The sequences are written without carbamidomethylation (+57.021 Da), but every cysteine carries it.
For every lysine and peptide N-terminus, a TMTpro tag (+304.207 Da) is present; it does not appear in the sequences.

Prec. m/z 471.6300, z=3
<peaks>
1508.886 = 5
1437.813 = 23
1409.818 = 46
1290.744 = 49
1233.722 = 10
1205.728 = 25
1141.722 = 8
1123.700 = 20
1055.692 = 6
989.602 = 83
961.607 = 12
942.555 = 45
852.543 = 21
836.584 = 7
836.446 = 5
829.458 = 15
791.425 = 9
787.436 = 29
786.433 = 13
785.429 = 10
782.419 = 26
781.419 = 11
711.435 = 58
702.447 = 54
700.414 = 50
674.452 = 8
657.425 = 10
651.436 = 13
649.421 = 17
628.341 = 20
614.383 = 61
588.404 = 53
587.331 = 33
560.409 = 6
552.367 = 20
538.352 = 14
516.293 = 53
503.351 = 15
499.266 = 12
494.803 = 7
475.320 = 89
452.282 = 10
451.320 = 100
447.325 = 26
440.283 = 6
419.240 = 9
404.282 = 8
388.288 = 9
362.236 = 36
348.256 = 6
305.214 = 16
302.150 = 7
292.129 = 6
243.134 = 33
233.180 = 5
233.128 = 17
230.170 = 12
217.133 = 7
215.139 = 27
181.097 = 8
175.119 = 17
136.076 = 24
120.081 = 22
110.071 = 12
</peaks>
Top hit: GILNPYK
ID confidence: firm, 99%
Mods: only the fixed ones
Formula: C54[13C]14H111N11[15N]4O16
Theoretical neutral mass: 1411.8684 Da
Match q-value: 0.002
Source protein: D-2-hydroxyglutarate dehydrogenase, mitochondrial (D2hgdh, P84850)
Position in protein: 523-529
Species: Rattus norvegicus
Precursor neutral mass: 1411.868 Da
Assignments: 136.076 [imm. Y]; 305.214 [cleaved tag]; 362.236 [b1+]; 447.325 [a2+]; 451.320 [y1+]; 475.320 [b2+]; 560.409 [a3+]; 588.404 [b3+]; 614.383 [y2+]; 674.452 [a4+]; 702.447 [b4+]; 711.435 [y3+]

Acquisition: Species: Rattus norvegicus. Sample details: material: hippocampus; time: young adult (8 weeks old at start); tmt mix: ethanol gavage and water gavage rats; fraction: 19. Cleavage enzyme: trypsin. The data come from Q Exactive HF.